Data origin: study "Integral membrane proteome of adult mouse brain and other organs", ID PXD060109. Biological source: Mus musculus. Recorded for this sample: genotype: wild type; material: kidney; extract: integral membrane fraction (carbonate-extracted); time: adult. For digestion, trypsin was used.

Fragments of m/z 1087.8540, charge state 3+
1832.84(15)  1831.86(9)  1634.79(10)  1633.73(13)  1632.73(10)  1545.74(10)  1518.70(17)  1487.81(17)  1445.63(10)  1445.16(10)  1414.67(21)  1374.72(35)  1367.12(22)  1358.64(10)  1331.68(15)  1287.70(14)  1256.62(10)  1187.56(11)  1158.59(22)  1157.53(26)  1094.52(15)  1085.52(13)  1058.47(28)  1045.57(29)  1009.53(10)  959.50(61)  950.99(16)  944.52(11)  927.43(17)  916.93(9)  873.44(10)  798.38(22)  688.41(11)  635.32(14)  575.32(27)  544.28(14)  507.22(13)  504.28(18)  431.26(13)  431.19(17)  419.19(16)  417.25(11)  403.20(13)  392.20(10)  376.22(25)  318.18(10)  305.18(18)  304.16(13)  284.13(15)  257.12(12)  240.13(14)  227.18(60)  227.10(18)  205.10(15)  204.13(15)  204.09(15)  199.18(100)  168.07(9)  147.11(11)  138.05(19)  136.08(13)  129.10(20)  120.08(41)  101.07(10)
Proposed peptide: LIFGVDDESVQQVAQSMGTVVMEYKDNMK
Match probability: 99%
Formula: C140H225N35O48S3
Calculated mass: 3260.5403 Da
Matched intensity: 44%
Cleavages seen: 14 of 28
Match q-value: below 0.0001
Measured neutral mass: 3260.540 Da
Order taken from the database: F3-G4, V5-V13, A14-Q15, S16-M17, G18-T19, N27-M28
Assigned peaks: y1 147.11, y3 392.20, y4 507.22, y5 635.32, y6 798.38, y7 927.43, y8 1058.47, y9 1157.53, y10 1256.62, y12 1414.67, y14 1632.73, y16 1831.86, b2 227.18, b4 431.26, y1-H2O 129.10, y19-NH3^2 1085.52, a2 199.18, int FGV 304.16, int IFG 318.18, int IFGV 417.25, int FGVD 419.19, immonium Q 101.07, immonium F 120.08, immonium Y 136.08, y14 13C 1633.73